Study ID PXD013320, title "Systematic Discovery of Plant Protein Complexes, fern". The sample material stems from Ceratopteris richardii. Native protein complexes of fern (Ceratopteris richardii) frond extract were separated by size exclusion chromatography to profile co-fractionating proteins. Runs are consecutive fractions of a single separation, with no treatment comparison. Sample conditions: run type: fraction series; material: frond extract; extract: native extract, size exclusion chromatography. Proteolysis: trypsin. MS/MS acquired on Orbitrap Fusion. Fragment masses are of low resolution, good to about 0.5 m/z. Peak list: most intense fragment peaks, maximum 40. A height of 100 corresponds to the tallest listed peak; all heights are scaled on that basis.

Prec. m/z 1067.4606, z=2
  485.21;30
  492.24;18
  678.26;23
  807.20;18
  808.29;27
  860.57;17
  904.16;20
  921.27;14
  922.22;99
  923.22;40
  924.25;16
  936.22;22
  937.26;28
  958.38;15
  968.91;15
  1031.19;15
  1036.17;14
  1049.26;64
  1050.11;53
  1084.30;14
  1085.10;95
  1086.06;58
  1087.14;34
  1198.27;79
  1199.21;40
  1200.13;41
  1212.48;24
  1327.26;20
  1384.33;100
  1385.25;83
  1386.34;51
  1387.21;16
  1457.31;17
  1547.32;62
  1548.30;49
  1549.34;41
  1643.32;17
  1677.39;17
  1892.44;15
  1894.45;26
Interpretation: LQDTEYWLYDEGEDETK (99%)
PTMs: none
Formula: C94H132N20O37
Monoisotopic mass: 2132.9062 Da
Precursor mass error: +0.2 ppm
Share of listed intensity explained: 69%
Protein's organism: Ceratopteris richardii
Stretches of unproven order: L1-Q2, D3-E5, G12-E13, D14-K17
Fragment annotation: y(11) 1384.33, y(8) 922.22, y(9) 1085.10, y(11) isotope 1385.25, y(10) 1198.27, b(8) 1049.26, y(12) 1547.32, y(9) isotope 1086.06, b(8) isotope 1050.11, y(12) isotope 1548.30, y(8) isotope 923.22, y(10) isotope 1199.21, b(9) 1212.48, y(6) 678.26, b(7) 936.22, b(10) 1327.26, y(8)-18 904.16, y(4) 492.24, y(7) 807.20, b(8)-18 1031.19, y(15) 1892.44